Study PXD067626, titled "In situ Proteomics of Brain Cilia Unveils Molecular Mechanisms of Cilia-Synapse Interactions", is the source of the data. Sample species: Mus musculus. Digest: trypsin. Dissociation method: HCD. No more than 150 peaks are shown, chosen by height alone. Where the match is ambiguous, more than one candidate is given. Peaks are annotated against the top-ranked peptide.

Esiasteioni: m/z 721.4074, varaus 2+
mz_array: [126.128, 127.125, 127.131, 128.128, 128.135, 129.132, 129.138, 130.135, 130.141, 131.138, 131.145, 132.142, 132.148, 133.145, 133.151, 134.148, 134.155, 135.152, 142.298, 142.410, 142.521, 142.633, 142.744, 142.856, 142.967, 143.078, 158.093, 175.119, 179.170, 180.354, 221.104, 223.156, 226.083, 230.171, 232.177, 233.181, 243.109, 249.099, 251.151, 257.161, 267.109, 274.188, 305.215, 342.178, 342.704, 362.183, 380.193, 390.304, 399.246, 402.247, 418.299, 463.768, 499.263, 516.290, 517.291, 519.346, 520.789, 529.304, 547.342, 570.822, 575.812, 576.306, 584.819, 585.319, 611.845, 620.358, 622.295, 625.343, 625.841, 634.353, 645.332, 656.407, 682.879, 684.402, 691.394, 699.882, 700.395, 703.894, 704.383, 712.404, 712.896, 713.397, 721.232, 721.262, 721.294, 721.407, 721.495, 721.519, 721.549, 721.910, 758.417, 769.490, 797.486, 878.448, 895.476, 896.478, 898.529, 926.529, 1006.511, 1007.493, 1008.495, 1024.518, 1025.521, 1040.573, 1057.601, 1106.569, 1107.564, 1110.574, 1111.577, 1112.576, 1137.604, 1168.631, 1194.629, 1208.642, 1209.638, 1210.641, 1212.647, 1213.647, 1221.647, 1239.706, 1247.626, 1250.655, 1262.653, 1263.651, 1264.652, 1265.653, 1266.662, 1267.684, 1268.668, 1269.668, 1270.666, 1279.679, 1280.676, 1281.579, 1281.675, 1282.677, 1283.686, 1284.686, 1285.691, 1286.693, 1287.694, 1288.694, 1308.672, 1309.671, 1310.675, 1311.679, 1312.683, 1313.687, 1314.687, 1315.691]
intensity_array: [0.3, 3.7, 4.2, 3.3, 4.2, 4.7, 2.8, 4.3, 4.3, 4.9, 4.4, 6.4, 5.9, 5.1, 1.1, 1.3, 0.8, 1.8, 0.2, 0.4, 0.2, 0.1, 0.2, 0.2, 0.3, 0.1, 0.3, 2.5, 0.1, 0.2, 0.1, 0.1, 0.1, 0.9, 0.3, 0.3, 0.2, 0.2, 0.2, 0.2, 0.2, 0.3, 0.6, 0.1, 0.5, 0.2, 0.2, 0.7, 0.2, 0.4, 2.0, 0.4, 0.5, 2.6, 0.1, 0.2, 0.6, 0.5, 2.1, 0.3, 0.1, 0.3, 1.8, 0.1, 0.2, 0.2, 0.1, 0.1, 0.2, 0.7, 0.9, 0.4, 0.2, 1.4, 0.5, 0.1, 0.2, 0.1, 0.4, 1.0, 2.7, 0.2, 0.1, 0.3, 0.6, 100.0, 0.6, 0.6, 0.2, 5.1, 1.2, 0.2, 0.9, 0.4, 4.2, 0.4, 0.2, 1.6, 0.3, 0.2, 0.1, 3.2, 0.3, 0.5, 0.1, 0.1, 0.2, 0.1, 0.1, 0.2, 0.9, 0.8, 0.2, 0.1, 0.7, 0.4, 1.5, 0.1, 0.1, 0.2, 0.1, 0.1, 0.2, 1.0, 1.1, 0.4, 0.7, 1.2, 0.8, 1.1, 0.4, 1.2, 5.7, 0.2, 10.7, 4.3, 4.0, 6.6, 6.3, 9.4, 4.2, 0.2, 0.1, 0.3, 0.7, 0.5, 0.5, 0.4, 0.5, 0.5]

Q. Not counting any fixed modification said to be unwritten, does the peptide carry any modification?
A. Modified: yes (a TMTpro tag on the N-terminus).

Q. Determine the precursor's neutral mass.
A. With 1.00728 as the proton mass, (m/z − 1.00728) × 2 = 1440.800 Da.

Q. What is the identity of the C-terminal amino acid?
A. Arginine, i.e. R.

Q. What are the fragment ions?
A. y1 +R (175.119), y2 +V (274.188), y3 +Q (402.247), y4 +N (516.290), y5 +E (645.332), y6 +L (758.417), y7 +H (895.476), y8 +E (1024.518), b1 +[TMTpro]-L (418.299), b2 +E (547.342), b3 +H (684.402), b4 +L (797.486), b4++ (399.246), b5 +E (926.529), b5++ (463.768), b6 +N (1040.573), b6++ (520.789), b7 +Q (1168.631), b7++ (584.819), b8++ +V (634.353), y1-NH3 (158.093), y2-NH3 (257.161), y4-NH3 (499.263), y7-NH3 (878.448), y8-H2O (1006.511), y8-NH3 (1007.493), b7-H2O++ (575.812), b7-NH3++ (576.306), b8-H2O++ (625.343), b8-NH3++ (625.841), a1 (390.304), a2 (519.346), a3 (656.407), a4 (769.490), a5 (898.529), precursor-H2O++ (712.404), precursor-NH3++ (712.896), precursor++ (721.407), internal-HL-CO (223.156), internal-NQ (243.109), internal-EH-H2O (249.099), internal-HL (251.151), internal-EH (267.109), internal-NQV (342.178), internal-EHL-H2O (362.183), internal-EHL (380.193), cleaved tag (305.215), reporter (126.128), reporter (127.125), reporter (127.131), reporter (128.128), reporter (128.135), reporter (129.132), reporter (129.138), reporter (130.135), reporter (130.141), reporter (131.138), reporter (131.145), reporter (132.142), reporter (132.148), reporter (133.145), reporter (133.151), reporter (134.148), reporter (134.155), reporter (135.152), y4 M+1 (517.291), b7++ M+1 (585.319), precursor-NH3++ M+1 (713.397), y7 M+1 (896.478), y8-NH3 M+1 (1008.495), y8 M+1 (1025.521)

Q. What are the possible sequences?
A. [TMTpro]-LEHLENQVR
ID confidence: near certain, 99%
Also possible: -